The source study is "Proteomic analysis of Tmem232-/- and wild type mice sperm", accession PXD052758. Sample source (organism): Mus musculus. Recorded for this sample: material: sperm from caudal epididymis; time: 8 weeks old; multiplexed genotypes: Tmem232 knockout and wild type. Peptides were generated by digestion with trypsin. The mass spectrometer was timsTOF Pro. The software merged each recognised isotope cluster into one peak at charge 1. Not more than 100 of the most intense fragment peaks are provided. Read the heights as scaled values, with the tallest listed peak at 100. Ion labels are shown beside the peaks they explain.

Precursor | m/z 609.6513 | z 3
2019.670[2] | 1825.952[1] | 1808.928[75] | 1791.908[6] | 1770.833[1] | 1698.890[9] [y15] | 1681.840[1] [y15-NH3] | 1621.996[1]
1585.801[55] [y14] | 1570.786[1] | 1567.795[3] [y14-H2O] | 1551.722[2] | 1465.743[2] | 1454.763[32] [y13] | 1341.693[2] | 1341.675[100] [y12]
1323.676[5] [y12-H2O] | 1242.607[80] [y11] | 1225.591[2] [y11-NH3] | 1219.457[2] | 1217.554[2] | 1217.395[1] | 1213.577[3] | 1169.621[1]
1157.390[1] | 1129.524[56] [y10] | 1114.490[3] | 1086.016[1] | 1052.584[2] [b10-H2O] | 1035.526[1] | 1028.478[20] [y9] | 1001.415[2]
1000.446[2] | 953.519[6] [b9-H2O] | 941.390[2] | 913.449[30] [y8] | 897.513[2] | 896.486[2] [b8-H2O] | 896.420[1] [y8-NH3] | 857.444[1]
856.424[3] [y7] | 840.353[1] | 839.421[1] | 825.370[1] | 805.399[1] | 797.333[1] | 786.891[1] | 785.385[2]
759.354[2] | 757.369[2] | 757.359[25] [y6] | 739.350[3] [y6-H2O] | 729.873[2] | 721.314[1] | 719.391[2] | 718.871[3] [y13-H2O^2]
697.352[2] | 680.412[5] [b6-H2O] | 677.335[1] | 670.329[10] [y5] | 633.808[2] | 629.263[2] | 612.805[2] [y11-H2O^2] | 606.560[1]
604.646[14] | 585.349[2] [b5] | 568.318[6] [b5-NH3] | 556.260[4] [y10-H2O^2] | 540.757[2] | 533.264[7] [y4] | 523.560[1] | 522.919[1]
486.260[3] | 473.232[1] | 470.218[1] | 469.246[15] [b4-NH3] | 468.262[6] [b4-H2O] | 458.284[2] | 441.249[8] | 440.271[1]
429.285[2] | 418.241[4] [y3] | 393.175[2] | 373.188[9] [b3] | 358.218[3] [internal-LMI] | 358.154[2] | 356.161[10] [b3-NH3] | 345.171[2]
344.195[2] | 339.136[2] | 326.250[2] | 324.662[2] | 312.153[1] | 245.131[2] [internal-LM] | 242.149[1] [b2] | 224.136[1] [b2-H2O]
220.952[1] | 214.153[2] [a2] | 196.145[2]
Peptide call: QLMIVITDGVSHDRDK
ID confidence: very strong, 99%
Modified residues: none | Chemical formula: C77H131N23O26S | Calculated mass: 1825.9356 Da | Precursor error: -1.9 ppm | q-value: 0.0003 | Residues whose order the peaks leave open: R14-K16